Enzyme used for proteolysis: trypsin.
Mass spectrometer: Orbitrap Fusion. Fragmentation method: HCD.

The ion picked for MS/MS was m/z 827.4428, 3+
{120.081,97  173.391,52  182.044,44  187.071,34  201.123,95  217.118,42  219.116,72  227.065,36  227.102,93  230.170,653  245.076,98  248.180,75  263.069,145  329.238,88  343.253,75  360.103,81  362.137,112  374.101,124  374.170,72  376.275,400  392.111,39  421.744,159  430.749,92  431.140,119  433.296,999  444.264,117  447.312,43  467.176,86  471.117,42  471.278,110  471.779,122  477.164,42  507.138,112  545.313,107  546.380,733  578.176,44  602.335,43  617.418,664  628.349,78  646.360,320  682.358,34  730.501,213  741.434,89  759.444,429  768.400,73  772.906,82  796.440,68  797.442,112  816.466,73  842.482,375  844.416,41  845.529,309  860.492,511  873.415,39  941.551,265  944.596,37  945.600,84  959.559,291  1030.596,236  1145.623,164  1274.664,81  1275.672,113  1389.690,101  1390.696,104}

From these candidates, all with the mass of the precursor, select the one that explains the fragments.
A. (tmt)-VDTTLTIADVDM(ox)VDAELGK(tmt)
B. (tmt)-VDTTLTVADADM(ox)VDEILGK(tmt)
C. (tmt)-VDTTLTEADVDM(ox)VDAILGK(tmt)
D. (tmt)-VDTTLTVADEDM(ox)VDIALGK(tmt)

The answer is D, (tmt)-VDTTLTVADEDM(ox)VDIALGK(tmt). Matches among the b and y ions: 9 for A, 12 for B, 14 for C and 18 for D.

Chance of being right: 0.99
Ion assignments:
y1 376.28
y2 433.30
y3 546.38
y4 617.42
y5 730.50
y6 845.53
y7 944.60
b1 329.24
b2 444.26
b3 545.31
b4 646.36
b5 759.44
b6 860.49
b7 959.56
b8 1030.60
b9 1145.62
b10 1274.66
b11 1389.69
b4-H2O 628.35
b5-H2O 741.43
b6-H2O 842.48
b7-H2O 941.55
internal AD 187.07
internal TV 201.12
internal DE-H2O 227.07
internal DE 245.08
internal DM(ox) 263.07
internal DED 360.10
internal DM(ox)V 362.14
internal EDM(ox)-H2O 374.10
internal EDM(ox) 392.11
internal ADED 431.14
internal DM(ox)VD 477.16
internal DEDM(ox) 507.14
tag ion 230.17
b10 iso1 1275.67
b11 iso1 1390.70